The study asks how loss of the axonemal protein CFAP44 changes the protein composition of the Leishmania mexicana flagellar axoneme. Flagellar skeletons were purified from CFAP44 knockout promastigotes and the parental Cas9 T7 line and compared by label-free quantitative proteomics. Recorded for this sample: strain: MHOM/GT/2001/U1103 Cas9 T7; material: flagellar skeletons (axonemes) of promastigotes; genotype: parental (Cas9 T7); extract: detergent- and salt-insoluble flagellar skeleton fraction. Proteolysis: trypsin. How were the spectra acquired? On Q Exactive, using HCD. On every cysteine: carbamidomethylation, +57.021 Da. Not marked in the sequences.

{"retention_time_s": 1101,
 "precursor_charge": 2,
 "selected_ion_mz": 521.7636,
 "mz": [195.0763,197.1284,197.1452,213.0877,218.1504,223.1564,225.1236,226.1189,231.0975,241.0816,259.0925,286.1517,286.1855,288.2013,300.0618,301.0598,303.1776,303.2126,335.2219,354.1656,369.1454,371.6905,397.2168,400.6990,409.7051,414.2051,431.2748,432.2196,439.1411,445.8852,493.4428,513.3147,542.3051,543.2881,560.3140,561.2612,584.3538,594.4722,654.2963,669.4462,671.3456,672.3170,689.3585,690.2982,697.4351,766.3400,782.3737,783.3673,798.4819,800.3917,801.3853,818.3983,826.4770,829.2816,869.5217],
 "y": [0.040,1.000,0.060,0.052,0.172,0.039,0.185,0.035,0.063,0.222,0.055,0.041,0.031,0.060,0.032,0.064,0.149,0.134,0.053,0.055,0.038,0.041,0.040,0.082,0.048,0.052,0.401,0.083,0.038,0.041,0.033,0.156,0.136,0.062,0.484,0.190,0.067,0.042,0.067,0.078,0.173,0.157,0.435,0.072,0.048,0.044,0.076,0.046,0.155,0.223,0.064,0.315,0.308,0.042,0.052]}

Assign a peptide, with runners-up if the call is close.
(-17.03)-QIEEEQRK (99%)

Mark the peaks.
a2 at 197.1284, b2 at 225.1236, int(EE-28) at 231.0975, int(EE-18) at 241.0816, int(EE) at 259.0925, y2-17 at 286.1855, y2 at 303.2126, b3 at 354.1656, y6-18^2 at 400.6990, y6^2 at 409.7051, y3 at 431.2748, y4-18 at 542.3051, y4-17 at 543.2881, y4 at 560.3140, y5-18 at 671.3456, y5 at 689.3585, y6-18 at 800.3917, y6-17 at 801.3853, y6 at 818.3983
Apparently also in the isolation window: RKLDALEAK, 2+, precursor 522.31. Ions: y2 at 218.1504, b4 at 513.3147, b5 at 584.3538, b6 at 697.4351, b7 at 826.4770